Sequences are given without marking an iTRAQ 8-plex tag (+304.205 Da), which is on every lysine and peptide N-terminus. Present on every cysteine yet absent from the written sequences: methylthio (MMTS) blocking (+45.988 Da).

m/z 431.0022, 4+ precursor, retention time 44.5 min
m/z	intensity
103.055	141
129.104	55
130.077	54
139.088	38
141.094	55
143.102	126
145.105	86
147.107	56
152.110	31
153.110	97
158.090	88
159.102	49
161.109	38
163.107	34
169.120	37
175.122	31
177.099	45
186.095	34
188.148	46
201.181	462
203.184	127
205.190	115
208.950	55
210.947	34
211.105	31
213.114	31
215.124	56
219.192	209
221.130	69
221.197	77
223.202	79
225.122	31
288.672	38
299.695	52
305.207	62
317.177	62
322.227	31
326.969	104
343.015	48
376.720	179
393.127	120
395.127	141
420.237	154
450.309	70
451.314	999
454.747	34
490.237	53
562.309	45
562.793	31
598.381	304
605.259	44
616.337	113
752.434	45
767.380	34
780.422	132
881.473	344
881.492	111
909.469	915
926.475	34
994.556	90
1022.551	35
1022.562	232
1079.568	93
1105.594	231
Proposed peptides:
1) DRGFELTFK (99%)
Molecular formula: C65[13C]14H125N19[15N]2O21 | Calculated monoisotopic mass: 1719.9769 Da | Matched intensity: 51% | Bonds covered: 8 of 8 | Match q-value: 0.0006 | Residues whose order the peaks leave open: none
Peaks accounted for: 288.672 -> b2++, 299.695 -> y2++, 317.177 -> b3++, 420.237 -> b1, 451.314 -> y1, 490.237 -> RGFE internal, 562.309 -> b7++, 598.381 -> y2, 616.337 -> b3-NH3, 752.434 -> a4, 780.422 -> b4, 881.473 -> a5, 909.469 -> b5, 994.556 -> a6, 1022.562 -> b6, 1105.594 -> b7-H2O

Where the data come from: In terms of species, the sample is from Homo sapiens. Sample conditions: strain: Calu-3; material: cells. Proteolytic enzyme: trypsin. Mass spectrometer: TripleTOF 5600.